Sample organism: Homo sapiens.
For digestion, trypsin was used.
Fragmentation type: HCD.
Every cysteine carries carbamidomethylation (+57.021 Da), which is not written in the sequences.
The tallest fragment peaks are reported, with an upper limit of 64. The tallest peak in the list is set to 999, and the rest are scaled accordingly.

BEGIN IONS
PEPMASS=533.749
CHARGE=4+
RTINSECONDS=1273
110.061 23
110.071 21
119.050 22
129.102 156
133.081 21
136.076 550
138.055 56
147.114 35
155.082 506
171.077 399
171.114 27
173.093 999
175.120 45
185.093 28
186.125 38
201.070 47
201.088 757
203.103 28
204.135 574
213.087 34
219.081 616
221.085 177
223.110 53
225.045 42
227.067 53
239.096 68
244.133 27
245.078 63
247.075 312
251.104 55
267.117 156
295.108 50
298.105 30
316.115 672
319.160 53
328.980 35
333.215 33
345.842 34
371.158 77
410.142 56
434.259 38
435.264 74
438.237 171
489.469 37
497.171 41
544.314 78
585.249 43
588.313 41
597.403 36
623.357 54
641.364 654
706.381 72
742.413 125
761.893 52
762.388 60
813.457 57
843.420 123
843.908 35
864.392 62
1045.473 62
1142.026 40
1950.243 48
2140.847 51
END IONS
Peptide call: AEDMYSAQSHQAATPPKDGK
How sure: 0.99
Modifications: none | Share of listed intensity explained: 72% | Protein match: G-protein coupled receptor family C group 5 member C (GPRC5C, Q9NQ84) | Measured neutral mass: 2130.967 Da | Order taken from the database: A1-E2, S6-A12, P16-K17
Peak assignments: 110.071 is imm. H, 129.102 is y1-H2O, 136.076 is imm. Y, 147.114 is y1, 173.093 is a2, 186.125 is y2-H2O, 201.088 is b2, 204.135 is y2, 219.081 is internal-DM-CO, 223.110 is internal-YS-CO, 227.067 is internal-ED-H2O, 245.078 is internal-ED, 247.075 is internal-DM, 251.104 is internal-YS, 298.105 is b3-H2O, 316.115 is b3, 319.160 is y3, 410.142 is internal-DMY, 438.237 is internal-PPKD, 497.171 is internal-DMYS, 544.314 is y5, 623.357 is y6-H2O, 641.364 is y6, 742.413 is y7, 761.893 is y15++, 762.388 is y15++ isotope, 813.457 is y8, 843.420 is y16++